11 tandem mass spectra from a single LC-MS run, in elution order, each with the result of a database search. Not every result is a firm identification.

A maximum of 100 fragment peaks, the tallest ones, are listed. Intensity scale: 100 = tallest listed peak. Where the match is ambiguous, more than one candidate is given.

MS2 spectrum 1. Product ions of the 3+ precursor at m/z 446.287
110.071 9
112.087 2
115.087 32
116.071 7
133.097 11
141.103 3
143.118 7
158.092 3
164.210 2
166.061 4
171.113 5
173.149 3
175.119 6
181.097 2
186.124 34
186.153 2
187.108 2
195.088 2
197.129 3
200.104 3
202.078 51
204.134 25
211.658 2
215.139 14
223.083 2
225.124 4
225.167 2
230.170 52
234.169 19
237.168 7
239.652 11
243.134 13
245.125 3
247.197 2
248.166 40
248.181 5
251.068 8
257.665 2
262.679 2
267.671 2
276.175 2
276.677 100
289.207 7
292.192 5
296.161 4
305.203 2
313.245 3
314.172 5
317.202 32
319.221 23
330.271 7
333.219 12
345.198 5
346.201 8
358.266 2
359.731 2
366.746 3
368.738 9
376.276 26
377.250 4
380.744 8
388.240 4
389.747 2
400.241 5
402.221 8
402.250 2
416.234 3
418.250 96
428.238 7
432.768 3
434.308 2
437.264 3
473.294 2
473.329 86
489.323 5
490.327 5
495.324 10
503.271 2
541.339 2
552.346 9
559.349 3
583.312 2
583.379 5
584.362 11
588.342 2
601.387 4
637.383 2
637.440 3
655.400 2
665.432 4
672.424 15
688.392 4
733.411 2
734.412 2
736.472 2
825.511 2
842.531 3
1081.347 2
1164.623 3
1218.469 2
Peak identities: y(1) +K[TMT6plex] (376.28), y(2) +P (473.33), y(2) 2+ (237.17), y(3) +Q (601.39), y(4) +A (672.42), y(6) +GI (842.53), b(1) +[TMT6plex]-K (358.27), b(2) +H (495.32), b(2) 2+ (248.17), b(3) +G (552.35), b(3) 2+ (276.68), b(4) +I (665.43), b(4) 2+ (333.22), b(5) +A (736.47), b(5) 2+ (368.74), b(6) 2+ +Q (432.77), y(3)-H2O (583.38), y(3)-NH3 (584.36), y(4)-NH3 (655.40), y(6)-NH3 (825.51), b(2)-NH3 2+ (239.65), b(3)-H2O 2+ (267.67), b(5)-H2O 2+ (359.73), a(1) (330.27), a(4) (637.44), imm H (110.07), intact tag (230.17)
Sequences that fit:
1. [TMT6plex]-KHGIAQPK[TMT6plex] (0.55)
2. K[TMT6plex]HGIAQPK[TMT6plex] (0.25)
These differ only in where the modification sits.

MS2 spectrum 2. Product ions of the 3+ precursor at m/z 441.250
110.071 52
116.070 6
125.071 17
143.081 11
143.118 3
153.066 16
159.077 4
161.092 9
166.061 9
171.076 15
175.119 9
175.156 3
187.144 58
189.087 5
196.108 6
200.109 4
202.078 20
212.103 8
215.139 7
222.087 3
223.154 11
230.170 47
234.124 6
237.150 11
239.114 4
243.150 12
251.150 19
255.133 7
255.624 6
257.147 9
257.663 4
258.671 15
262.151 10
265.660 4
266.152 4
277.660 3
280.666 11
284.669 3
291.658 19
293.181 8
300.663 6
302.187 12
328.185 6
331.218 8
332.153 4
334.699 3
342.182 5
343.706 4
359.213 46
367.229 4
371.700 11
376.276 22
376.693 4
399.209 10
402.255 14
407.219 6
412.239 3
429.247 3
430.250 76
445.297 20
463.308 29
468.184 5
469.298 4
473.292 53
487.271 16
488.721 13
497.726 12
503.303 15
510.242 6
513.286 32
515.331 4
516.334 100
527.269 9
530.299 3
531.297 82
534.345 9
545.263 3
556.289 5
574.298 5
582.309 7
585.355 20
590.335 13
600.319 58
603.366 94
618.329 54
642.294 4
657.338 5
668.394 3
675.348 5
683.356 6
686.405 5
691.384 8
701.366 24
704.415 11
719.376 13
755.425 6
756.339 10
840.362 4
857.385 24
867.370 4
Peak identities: no ion series assigned
Sequences that fit: unknown

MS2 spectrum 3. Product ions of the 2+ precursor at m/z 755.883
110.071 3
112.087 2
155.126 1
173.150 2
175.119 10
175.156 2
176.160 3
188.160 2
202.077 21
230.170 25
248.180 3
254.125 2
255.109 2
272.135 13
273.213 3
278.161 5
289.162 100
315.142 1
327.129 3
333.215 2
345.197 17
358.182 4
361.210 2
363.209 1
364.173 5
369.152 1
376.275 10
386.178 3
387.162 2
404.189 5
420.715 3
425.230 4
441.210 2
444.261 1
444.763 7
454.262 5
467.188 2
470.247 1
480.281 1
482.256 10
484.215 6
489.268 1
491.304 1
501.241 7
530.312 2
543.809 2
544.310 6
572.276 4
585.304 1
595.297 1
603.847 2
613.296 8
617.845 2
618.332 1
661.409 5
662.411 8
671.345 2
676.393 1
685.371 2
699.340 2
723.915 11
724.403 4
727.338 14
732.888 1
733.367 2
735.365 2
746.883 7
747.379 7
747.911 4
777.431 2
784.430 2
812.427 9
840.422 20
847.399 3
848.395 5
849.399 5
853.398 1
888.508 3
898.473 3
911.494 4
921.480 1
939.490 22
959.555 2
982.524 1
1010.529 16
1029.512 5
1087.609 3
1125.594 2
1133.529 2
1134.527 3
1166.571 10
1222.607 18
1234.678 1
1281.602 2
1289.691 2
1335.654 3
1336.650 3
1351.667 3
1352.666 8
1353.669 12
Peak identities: y(1) +R (175.12), y(2) +N (289.16), y(3) +N[Deamidated] (404.19), y(4) +P (501.24), y(5) +A (572.28), y(6) +V (671.35), y(7) +L (784.43), y(8) +N (898.47), y(9) +M (1029.51), y(10) +H (1166.57), b(1) +[TMT6plex]-D (345.20), b(2) +H (482.26), b(3) +M (613.30), b(4) +N (727.34), b(5) +L (840.42), b(5) 2+ (420.72), b(6) +V (939.49), b(6) 2+ (470.25), b(7) +A (1010.53), b(9) +PN[Deamidated] (1222.61), b(10) +N (1336.65), y(2)-NH3 (272.14), y(3)-H2O (386.18), y(3)-NH3 (387.16), y(4)-NH3 (484.22), b(6)-H2O (921.48), a(2) (454.26), a(3) (585.30), a(4) (699.34), a(5) (812.43), a(6) (911.49), prec-H2O 2+ (746.88), int(PN[Deamidated]N) (327.13), imm H (110.07), imm R-NH3 (112.09), intact tag (230.17), prec-H2O 2+ 13C (747.38)
Sequences that fit:
1. [TMT6plex]-DHMNLVAPN[Deamidated]NR (0.99)
Share of listed intensity explained: 64%
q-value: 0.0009

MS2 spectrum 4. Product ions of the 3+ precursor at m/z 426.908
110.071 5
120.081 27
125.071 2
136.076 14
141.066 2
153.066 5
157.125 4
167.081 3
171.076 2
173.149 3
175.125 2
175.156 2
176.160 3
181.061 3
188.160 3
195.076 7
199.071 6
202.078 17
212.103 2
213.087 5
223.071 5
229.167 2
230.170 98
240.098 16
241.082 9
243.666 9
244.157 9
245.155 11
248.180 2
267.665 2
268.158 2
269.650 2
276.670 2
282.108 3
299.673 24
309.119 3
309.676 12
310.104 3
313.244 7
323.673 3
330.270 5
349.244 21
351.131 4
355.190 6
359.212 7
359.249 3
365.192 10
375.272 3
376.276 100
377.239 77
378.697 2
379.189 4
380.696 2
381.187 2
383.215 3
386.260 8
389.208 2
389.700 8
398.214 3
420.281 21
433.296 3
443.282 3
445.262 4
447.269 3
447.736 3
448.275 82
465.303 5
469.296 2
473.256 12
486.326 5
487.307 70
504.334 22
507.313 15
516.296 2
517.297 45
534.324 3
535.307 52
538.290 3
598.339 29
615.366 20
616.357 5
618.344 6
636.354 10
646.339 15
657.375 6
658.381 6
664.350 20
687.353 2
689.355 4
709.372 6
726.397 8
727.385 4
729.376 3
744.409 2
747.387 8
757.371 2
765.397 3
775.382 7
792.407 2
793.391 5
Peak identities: no ion series assigned
Sequences that fit: no peptide assigned

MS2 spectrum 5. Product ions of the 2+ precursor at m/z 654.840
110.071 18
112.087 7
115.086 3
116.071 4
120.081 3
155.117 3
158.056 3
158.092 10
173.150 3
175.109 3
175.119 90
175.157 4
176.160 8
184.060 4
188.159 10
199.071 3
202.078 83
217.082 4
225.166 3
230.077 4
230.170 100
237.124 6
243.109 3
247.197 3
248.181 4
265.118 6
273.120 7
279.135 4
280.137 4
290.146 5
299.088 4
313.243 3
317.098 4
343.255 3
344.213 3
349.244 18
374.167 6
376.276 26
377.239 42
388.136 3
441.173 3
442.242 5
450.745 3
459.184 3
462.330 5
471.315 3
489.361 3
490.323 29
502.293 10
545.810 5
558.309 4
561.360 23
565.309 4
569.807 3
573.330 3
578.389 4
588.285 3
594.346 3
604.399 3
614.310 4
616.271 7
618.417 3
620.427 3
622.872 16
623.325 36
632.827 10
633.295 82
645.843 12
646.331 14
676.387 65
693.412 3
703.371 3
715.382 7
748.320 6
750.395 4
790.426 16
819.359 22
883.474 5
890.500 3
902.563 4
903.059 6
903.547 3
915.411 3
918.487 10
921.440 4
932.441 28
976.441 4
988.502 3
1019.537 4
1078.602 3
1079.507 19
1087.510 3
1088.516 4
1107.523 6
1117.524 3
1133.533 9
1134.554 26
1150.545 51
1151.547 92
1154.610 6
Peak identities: y(1) +R (175.12), y(2) +D (290.15), y(5) +NQT (633.30), y(6) +D (748.32), y(7) +A (819.36), y(8) +I (932.44), b(1) +[TMT6plex]-F (377.24), b(2) +I (490.32), b(3) +A (561.36), b(4) +D (676.39), b(5) +N (790.43), b(6) +Q (918.49), b(7) +T (1019.54), b(8) +D (1134.55), y(1)-NH3 (158.09), y(2)-NH3 (273.12), y(3)-NH3 (374.17), y(5)-NH3 (616.27), y(8)-NH3 (915.41), a(1) (349.24), a(2) (462.33), prec-NH3 2+ (646.33), int(TD-H2O) (199.07), int(TD) (217.08), int(DN) (230.08), int(NQ) (243.11), int(DNQT) (459.18), imm R-NH3 (112.09), imm F (120.08), intact tag (230.17)
Sequences that fit:
1. [TMT6plex]-FIADNQTDR (0.99)
Share of listed intensity explained: 52%
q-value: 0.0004

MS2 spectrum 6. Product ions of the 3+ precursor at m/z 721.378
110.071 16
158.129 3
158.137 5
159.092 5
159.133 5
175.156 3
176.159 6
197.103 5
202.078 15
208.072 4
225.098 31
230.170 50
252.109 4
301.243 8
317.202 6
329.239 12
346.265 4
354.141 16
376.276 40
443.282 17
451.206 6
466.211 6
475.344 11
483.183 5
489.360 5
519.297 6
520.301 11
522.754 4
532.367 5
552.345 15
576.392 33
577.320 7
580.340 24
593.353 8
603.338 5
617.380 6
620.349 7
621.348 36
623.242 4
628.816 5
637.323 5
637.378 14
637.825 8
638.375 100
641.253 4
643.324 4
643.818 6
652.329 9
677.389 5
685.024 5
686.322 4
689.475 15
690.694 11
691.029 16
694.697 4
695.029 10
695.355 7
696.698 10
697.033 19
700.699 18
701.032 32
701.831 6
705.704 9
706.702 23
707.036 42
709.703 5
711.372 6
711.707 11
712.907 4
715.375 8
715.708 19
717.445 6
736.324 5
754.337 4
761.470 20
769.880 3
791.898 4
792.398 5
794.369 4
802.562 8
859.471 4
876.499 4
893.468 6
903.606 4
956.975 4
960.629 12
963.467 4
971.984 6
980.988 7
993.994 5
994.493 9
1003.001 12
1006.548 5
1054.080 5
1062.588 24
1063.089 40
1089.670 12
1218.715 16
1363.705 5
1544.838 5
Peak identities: y(1) +K[TMT6plex] (376.28), y(2) +V (475.34), y(3) +T (576.39), y(5) +GQ (761.47), y(6) +D (876.50), y(12) 2+ (791.90), b(1) +[TMT6plex]-V (329.24), b(2) +N (443.28), b(3) +H (580.34), b(4) +P (677.39), b(6) 2+ +SE[Cation:Ca] (466.21), b(7) 2+ +I (522.75), b(9) 2+ +LE (643.82), y(6)-NH3 (859.47), a(1) (301.24), a(3) (552.35), prec-H2O 3+ (715.38), prec-NH3 3+ (715.71), imm H (110.07), intact tag (230.17), y(12) 2+ 13C (792.40)
Sequences that fit:
1. [TMT6plex]-VNHPSEILEDGQTVK[TMT6plex] with a calcium ion in place of two protons (+37.947 Da) (unlocalised) (0.90)

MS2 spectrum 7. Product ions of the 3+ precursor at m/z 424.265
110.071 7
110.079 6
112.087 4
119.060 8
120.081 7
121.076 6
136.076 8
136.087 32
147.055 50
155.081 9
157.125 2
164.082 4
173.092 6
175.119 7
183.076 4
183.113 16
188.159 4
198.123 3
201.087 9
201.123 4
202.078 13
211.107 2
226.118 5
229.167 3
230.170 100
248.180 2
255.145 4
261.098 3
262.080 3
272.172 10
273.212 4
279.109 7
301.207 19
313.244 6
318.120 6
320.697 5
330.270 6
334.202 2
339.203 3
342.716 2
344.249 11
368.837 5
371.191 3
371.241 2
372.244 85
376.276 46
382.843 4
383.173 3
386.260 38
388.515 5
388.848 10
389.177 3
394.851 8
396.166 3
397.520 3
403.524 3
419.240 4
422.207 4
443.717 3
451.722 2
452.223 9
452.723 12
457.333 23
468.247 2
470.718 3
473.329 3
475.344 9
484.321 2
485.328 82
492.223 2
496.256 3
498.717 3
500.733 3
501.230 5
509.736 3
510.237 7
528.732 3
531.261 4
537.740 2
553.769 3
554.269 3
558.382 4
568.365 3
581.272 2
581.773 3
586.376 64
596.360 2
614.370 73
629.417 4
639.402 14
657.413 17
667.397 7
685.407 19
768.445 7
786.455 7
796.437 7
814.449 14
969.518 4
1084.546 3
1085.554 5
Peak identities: y(1) +K[TMT6plex] (376.28), y(2) +V (475.34), y(3) +E[Dehydrated] (586.38), y(4) +A (657.41), y(5) +E (786.46), b(1) +[TMT6plex]-A (301.21), b(2) +A (372.24), b(3) +L (485.33), b(4) +E (614.37), b(5) +A (685.41), b(6) +E[Dehydrated] (796.44), y(3)-H2O (568.37), y(4)-H2O (639.40), y(4)-NH3 2+ (320.70), y(5)-H2O (768.45), b(4)-H2O (596.36), b(5)-H2O (667.40), a(1) (273.21), a(2) (344.25), a(3) (457.33), int(AE[Dehydrated]-CO) (155.08), int(EA-CO) (173.09), int(AE[Dehydrated]) (183.08), int(E[Dehydrated]V-CO) (183.11), int(EA) (201.09), int(E[Dehydrated]V) (211.11), intact tag (230.17)
Sequences that fit:
1. [TMT6plex]-AALEAE[Dehydrated]VK[TMT6plex] (0.65)

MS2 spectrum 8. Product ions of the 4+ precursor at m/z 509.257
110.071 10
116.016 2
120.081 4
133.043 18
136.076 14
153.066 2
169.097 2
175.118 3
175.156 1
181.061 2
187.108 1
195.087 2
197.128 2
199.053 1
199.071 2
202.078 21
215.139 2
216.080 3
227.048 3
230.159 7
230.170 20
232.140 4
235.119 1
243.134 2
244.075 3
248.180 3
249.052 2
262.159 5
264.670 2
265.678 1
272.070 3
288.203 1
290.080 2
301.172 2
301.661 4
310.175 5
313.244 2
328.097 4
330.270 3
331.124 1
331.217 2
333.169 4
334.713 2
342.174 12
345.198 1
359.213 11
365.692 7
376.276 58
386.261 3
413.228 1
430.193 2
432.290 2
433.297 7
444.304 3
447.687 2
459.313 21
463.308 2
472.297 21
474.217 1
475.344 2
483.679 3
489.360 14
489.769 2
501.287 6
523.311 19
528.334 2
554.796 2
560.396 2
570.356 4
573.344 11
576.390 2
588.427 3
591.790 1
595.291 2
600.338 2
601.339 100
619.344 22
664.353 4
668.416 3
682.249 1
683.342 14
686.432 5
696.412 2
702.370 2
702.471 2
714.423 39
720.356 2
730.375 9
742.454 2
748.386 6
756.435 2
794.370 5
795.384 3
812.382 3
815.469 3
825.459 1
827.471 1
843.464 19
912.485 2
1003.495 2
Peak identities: y(1) +K[TMT6plex] (376.28), y(2) +G (433.30), y(3) +H (570.36), y(4) +W (756.44), y(5) +A (827.47), y(8) 2+ +GSH (554.80), b(2) +[TMT6plex]-GV (386.26), b(3) +D (501.29), b(4) +Y (664.35), b(5) +M (795.38), imm H (110.07), imm Y (136.08), intact tag (230.17)
Sequences that fit:
1. [TMT6plex]-GVDYMMGSHAWHGK[TMT6plex] (0.99)
Share of listed intensity explained: 20%
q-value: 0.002

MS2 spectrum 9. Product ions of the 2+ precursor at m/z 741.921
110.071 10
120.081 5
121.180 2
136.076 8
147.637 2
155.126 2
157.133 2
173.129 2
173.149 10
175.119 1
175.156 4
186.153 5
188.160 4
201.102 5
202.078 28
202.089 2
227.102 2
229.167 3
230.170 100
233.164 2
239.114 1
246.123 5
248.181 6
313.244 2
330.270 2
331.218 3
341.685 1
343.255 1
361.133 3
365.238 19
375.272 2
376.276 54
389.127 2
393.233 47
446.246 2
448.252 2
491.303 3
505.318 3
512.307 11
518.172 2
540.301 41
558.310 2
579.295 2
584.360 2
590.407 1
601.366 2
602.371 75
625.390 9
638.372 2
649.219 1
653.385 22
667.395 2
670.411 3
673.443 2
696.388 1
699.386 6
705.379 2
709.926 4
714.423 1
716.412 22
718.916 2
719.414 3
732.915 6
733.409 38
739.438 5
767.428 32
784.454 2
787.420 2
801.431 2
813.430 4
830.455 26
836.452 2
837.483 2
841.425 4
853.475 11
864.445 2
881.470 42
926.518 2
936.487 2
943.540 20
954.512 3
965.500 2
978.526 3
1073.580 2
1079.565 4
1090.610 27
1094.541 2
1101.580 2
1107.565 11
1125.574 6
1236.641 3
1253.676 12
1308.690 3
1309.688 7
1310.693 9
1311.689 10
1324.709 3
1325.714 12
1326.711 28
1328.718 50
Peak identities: y(1) +K[TMT6plex] (376.28), y(2) +E (505.32), y(3) +P (602.37), y(4) +N (716.41), y(5) +N (830.46), y(6) +L (943.54), y(7) +F (1090.61), b(1) +[TMT6plex]-Y (393.23), b(2) +F (540.30), b(3) +L (653.39), b(4) +N (767.43), b(5) +N (881.47), b(6) +P (978.53), b(7) +E (1107.57), y(3)-H2O (584.36), y(4)-NH3 (699.39), y(5)-NH3 (813.43), y(6)-NH3 (926.52), y(7)-NH3 (1073.58), b(5)-NH3 (864.45), a(1) (365.24), a(2) (512.31), a(3) (625.39), a(4) (739.44), a(5) (853.48), a(7) (1079.57), prec-H2O 2+ (732.92), prec-NH3 2+ (733.41), int(PE) (227.10), imm F (120.08), imm Y (136.08), intact tag (230.17)
Sequences that fit:
1. [TMT6plex]-YFLNNPEK[TMT6plex] (0.99)
Share of listed intensity explained: 68%
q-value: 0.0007

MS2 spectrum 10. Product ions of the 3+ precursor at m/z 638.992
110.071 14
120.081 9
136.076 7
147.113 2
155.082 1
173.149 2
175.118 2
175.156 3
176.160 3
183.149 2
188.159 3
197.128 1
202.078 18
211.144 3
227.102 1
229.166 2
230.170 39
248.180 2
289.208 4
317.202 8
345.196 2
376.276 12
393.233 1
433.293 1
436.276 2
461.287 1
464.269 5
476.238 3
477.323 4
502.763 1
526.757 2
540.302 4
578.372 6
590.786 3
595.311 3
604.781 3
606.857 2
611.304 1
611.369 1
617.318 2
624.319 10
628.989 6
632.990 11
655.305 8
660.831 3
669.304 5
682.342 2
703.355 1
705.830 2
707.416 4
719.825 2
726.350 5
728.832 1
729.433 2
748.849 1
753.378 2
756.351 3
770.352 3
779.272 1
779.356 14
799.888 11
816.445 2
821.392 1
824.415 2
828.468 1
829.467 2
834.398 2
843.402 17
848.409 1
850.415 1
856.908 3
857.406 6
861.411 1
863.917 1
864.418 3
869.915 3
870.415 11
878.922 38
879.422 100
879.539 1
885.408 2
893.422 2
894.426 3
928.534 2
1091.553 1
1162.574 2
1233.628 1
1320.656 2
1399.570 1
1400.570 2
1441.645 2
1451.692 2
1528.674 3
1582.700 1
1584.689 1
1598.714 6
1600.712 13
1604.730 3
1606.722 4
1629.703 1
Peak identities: y(1) +K[TMT6plex] (376.28), y(2) +T (477.32), y(3) +T (578.37), y(6) 2+ +FQE[Cation:Na] (502.76), y(7) +S (1091.55), y(9) +AA (1233.63), y(9) 2+ (617.32), y(10) +S (1320.66), y(10) 2+ (660.83), y(11) +M (1451.69), y(11) 2+ (726.35), y(12) 2+ +F (799.89), b(1) +[TMT6plex]-S (317.20), b(2) +F (464.27), b(3) +M (595.31), b(4) +S (682.34), b(5) +A (753.38), b(6) +A (824.42), a(1) (289.21), a(2) (436.28), prec-H2O 3+ (632.99), imm F (120.08), intact tag (230.17)
Sequences that fit:
1. [TMT6plex]-SFMSAASFQETTK[TMT6plex] with a sodium ion in place of a proton (+21.982 Da) (unlocalised) (0.90)

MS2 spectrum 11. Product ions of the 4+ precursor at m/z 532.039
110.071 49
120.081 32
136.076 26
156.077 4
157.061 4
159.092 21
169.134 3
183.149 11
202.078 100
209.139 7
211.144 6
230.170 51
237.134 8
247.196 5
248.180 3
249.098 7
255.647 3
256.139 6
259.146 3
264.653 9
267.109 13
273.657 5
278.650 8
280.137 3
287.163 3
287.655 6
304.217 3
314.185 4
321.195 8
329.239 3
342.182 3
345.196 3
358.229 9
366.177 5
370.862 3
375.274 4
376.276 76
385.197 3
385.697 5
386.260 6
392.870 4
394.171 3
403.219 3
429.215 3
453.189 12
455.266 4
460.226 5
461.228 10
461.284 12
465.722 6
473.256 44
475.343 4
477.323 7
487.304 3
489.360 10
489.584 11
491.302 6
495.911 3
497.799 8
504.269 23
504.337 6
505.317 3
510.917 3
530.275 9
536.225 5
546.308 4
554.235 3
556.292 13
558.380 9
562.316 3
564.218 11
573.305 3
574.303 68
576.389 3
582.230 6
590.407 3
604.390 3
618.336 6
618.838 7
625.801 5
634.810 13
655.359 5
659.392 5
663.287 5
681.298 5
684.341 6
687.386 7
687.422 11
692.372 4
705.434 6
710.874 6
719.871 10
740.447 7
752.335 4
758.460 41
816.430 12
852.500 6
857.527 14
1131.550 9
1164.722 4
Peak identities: no ion series assigned
Sequences that fit: none found

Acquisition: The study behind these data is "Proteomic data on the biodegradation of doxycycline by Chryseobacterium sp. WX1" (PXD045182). Taxon: Chryseobacterium sp. P567. Recorded for this sample: strain: WX1; material: cells; time: 24 h; medium: doxycycline degradation medium. Protease used: trypsin. Acquisition: HCD on Orbitrap Exploris 480.